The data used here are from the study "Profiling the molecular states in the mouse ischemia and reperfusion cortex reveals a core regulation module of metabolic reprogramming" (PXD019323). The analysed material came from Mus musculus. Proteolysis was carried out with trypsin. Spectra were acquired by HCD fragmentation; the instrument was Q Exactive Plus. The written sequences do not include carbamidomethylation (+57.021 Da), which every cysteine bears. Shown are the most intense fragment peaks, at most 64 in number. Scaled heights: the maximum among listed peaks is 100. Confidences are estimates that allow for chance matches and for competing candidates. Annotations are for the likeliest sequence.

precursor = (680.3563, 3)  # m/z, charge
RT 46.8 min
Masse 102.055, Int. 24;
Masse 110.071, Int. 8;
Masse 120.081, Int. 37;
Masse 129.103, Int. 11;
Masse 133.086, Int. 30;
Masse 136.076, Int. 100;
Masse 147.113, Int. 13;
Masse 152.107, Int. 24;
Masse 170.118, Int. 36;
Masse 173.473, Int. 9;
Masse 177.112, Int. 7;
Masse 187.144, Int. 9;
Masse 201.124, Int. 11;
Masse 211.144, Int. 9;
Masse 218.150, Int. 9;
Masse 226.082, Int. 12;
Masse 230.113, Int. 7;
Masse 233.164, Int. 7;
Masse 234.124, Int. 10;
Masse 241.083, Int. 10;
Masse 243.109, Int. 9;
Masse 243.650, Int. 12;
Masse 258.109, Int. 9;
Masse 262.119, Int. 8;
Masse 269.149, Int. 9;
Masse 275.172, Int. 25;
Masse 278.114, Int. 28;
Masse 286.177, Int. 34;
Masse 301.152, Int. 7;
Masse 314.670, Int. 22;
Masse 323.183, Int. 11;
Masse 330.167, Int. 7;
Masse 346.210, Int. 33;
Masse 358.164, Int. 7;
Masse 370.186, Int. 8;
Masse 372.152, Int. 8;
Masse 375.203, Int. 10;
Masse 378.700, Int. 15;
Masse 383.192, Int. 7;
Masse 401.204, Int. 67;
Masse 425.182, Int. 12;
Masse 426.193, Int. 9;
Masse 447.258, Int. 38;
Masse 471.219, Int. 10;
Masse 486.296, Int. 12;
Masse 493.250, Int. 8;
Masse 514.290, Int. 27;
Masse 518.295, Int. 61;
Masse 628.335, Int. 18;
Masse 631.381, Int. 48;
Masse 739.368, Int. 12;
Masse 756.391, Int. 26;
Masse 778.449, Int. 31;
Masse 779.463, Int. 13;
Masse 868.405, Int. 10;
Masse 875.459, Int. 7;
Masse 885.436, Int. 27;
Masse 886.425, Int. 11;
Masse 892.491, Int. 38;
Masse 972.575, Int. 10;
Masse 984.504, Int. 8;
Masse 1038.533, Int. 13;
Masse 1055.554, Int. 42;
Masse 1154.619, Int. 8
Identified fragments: 147.113 [y1], 218.150 [y2], 275.172 [y3], 346.210 [y4], 447.258 [y5], 518.295 [y6], 631.381 [y7], 778.449 [y8], 892.491 [y9], 1055.554 [y10], 1154.619 [y11], 286.177 [b2], 401.204 [b3], 514.290 [b4], 628.335 [b5], 314.670 [b5++], 756.391 [b6], 378.700 [b6++], 885.436 [b7], 984.504 [b8], 129.103 [y1-H2O], 201.124 [y2-NH3], 875.459 [y9-NH3], 1038.533 [y10-NH3], 269.149 [b2-NH3], 383.192 [b3-H2O], 739.368 [b6-NH3], 370.186 [b6-NH3++], 868.405 [b7-NH3], 486.296 [a4], 230.113 [internal-TAG], 234.124 [internal-NF-CO], 243.109 [internal-NQ], 258.109 [internal-QE], 262.119 [internal-NF], 278.114 [internal-YN], 301.152 [internal-ATAG], 330.167 [internal-K[+86.0368]D], 372.152 [internal-NQE], 375.203 [internal-NFL], 425.182 [internal-YNF], 471.219 [internal-DINQ], 102.055 [E immonium], 120.081 [F immonium], 136.076 [Y immonium]
Ranking:
  AK[+86.0368]DINQEVYNFLATAGAK [90%]
Modifications: hydroxyisobutyrylation on K2 | Elemental formula: C91H143N23O30 | Calculated monoisotopic mass: 2038.0371 Da | Precursor mass error: +4.9 ppm | Intensity explained: 80% | Protein: Aconitate hydratase, mitochondrial (Aco2, Q99KI0) | Location: 143-160 | Taxon: Mus musculus